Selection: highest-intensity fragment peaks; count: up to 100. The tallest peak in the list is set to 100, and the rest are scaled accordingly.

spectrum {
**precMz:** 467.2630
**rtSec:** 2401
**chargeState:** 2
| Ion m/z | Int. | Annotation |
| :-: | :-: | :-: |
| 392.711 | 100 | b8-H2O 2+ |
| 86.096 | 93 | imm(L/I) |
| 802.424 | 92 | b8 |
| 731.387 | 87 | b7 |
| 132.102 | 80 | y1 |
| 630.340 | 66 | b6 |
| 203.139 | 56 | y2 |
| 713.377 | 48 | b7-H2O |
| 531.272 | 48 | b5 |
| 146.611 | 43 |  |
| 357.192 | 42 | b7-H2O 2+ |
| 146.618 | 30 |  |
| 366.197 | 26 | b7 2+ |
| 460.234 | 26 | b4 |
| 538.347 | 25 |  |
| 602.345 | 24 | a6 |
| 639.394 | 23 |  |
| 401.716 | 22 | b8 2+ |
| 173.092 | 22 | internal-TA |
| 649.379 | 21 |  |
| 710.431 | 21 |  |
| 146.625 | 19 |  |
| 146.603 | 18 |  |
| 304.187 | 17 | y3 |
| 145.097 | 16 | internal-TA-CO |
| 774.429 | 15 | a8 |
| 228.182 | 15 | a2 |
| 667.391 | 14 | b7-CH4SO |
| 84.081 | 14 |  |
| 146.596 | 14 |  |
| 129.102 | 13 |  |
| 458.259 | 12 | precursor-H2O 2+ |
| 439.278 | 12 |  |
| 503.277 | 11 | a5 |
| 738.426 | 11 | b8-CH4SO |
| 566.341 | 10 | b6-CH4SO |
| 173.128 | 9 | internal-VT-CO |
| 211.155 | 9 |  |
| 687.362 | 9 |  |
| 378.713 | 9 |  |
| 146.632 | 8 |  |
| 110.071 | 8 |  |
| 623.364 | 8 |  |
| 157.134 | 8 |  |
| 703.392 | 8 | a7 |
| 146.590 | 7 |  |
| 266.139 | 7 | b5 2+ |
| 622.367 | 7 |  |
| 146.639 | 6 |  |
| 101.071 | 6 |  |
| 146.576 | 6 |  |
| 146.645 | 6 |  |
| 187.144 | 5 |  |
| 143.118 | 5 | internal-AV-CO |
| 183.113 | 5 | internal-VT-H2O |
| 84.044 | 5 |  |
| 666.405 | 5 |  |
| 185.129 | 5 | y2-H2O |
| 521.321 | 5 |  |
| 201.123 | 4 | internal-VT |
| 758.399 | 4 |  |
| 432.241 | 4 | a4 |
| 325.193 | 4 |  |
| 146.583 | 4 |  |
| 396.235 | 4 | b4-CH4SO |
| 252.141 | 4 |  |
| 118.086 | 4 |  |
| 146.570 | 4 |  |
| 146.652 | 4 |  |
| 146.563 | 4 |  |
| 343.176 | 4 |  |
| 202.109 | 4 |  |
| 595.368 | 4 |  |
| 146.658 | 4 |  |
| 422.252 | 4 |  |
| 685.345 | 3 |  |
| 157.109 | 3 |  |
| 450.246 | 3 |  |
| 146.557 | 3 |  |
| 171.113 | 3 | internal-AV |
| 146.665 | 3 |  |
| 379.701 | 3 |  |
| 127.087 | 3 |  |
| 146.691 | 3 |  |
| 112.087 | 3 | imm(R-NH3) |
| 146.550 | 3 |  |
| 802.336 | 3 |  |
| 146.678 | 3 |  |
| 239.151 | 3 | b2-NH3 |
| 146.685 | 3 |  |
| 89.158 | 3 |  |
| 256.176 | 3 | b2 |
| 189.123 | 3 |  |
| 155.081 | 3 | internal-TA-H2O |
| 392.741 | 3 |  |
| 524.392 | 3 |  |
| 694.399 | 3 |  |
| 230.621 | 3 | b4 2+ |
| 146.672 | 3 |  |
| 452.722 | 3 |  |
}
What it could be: {"RVM[Oxidation]GAVTAL": "secure, 99%"}
Calculated monoisotopic mass: 932.5113 Da
Error: +0.1 ppm
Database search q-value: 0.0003
Protein: NF-kappa-B inhibitor-like protein 1 (NFKBIL1, Q9UBC1)
Taxon: Homo sapiens

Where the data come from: Sample origin: Homo sapiens. The sample: run type: fraction series; strain: SK-N-MC expressing HLA-A*02:01; material: cells; health: Ewing sarcoma; treatment: interferon gamma; dose: 100 IU/mL; time: 24 h; extract: HLA class I peptides (bb7.2 immunoprecipitation); fraction: 9. Prep note: protease digestion skipped. Precursors were fragmented using HCD; instrument: Orbitrap Fusion.